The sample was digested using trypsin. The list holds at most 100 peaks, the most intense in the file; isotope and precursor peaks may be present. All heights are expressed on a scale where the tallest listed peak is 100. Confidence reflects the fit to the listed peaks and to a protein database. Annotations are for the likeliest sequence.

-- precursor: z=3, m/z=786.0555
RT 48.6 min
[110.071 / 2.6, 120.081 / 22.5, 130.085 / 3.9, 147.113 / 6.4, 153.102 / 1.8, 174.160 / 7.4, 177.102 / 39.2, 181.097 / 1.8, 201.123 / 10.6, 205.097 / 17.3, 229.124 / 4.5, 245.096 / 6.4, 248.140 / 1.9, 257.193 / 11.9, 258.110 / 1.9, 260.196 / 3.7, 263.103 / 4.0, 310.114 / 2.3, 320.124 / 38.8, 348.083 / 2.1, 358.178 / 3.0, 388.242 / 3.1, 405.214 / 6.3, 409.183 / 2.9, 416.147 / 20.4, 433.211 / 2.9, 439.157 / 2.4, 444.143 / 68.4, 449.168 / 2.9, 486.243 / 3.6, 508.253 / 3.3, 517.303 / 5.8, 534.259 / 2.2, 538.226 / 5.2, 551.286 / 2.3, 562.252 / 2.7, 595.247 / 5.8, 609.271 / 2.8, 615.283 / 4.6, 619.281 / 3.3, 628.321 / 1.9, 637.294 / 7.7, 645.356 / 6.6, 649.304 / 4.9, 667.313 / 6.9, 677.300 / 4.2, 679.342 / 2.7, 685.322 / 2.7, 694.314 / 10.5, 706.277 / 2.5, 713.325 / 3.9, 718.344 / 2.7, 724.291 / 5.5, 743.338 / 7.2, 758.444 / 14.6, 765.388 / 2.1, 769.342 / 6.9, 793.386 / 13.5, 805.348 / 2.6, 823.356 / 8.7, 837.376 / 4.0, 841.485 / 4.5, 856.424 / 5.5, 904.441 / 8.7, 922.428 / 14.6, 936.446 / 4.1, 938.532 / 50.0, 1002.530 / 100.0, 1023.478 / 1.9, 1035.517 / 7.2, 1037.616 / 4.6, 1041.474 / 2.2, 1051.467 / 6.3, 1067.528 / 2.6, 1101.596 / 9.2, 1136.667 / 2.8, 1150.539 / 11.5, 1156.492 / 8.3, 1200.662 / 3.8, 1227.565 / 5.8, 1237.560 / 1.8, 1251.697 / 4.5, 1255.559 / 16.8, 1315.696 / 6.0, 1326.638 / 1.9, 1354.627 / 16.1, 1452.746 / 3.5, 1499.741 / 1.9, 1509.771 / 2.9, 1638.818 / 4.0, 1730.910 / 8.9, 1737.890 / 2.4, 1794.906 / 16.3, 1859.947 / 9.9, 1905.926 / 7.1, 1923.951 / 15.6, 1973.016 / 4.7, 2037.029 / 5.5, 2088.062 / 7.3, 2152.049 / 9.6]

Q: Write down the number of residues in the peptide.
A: Length: 21 residues.

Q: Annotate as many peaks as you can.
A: 1002.530 = y8 | 938.532 = y8-CH4SO | 177.102 = a2 | 320.124 = b3 | 120.081 = imm. F | 205.097 = b2 | 1255.559 = b12 | 1794.906 = y16 | 1354.627 = b13 | 1923.951 = y17 | 758.444 = y6 | 1859.947 = y17-CH4SO | 2152.049 = y19 | 1101.596 = y9 | 1730.910 = y16-CH4SO | 1156.492 = b11 | 2088.062 = y19-CH4SO | 743.338 = internal-PM[Oxidation]LQEQ | 1905.926 = y17-H2O | 645.356 = y5 | 245.096 = internal-PM[Oxidation] | 147.113 = y1 | 405.214 = a4 | 1315.696 = y11 | 517.303 = y4 | 1227.565 = a12 | 2037.029 = y18 | 615.283 = internal-PM[Oxidation]LQE | 1251.697 = y11-CH4SO | 263.103 = internal-FD | 1638.818 = y14 | 130.085 = y1-NH3 | 1200.662 = y10 | 260.196 = y2 | 1452.746 = y12 | 619.281 = b6 | 358.178 = internal-PM[Oxidation]L | 1509.771 = y13 | 433.211 = b4 | 409.183 = internal-GHDV | 1136.667 = y10-CH4SO | 562.252 = b5 | 718.344 = b7 | 110.071 = imm. H | 1067.528 = y19-H2O^2+ | 439.157 = internal-EGHD | 1737.890 = y15 | 310.114 = internal-GHD | 1041.474 = b10 | 534.259 = a5 | 1326.638 = a13 | 258.110 = internal-QE | 628.321 = y5-NH3 | 1237.560 = b12-H2O

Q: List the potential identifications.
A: {"GFDIEGVEGHDVVPM[Oxidation]LQEQIK": 0.99}